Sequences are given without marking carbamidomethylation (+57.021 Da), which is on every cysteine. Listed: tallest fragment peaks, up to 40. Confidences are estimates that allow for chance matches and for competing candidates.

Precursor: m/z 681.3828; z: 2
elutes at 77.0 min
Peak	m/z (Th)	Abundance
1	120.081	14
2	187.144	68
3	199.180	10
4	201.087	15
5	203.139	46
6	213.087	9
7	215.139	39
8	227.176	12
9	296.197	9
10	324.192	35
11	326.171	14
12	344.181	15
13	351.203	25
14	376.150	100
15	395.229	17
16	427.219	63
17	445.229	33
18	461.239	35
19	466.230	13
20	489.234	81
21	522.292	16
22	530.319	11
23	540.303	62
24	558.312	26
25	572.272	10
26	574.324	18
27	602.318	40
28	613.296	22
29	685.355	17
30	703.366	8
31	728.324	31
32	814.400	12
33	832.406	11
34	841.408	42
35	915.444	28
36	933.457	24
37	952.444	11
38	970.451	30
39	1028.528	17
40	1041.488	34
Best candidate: TIETIPYDIILA
Est. probability: 99%
PTMs: none | Chemical formula: C64H104N12O20 | Mass error: +1.5 ppm | Explained intensity: 59% | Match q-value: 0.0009
Fragment assignments:
203.139	y2+
215.139	b2+
344.181	b3+
445.229	b4+
558.312	b5+
933.457	b8+
326.171	b3-H2O+
427.219	b4-H2O+
540.303	b5-H2O+
915.444	b8-H2O+
1028.528	b9-H2O+
187.144	a2+
530.319	a5+
376.150	int. PYD
489.234	int. IPYD
602.318	int. PYDII

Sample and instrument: Cleavage enzyme: trypsin. The data come from Orbitrap Exploris 480.